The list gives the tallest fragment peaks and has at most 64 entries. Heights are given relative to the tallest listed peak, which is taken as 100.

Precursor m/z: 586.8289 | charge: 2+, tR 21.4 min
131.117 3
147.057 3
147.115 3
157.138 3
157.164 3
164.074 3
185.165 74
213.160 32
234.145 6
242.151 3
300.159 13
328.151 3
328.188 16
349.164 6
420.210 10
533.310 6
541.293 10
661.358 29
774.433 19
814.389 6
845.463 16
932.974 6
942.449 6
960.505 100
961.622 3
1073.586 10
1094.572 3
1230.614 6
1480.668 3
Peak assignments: 147.115 = y1 +K | 234.145 = y2 +S | 420.210 = y4 +AD | 661.358 = y6 +QL | 774.433 = y7 +L | 845.463 = y8 +A | 960.505 = y9 +D | 1073.586 = y10 +I | 213.160 = b2 +VI | 328.188 = b3 +D | 185.165 = a2 | 242.151 = int LQ | 300.159 = int IDA
Assignment: VIDALQLADSK (near certain)
Modifications: none
Elemental formula: C51H89N13O18
Monoisotopic mass: 1171.6449 Da
Cleavages seen: 8 of 10
Residues whose order the peaks leave open: Q6-L7, A8-D9

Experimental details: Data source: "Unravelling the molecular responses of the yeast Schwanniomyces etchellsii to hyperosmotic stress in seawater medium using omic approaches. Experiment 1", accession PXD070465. Sample details: organism: Schwanniomyces etchellsii; strain: CECT 11406; material: yeast cells. Digested with trypsin. Source instrument: TripleTOF 6600+.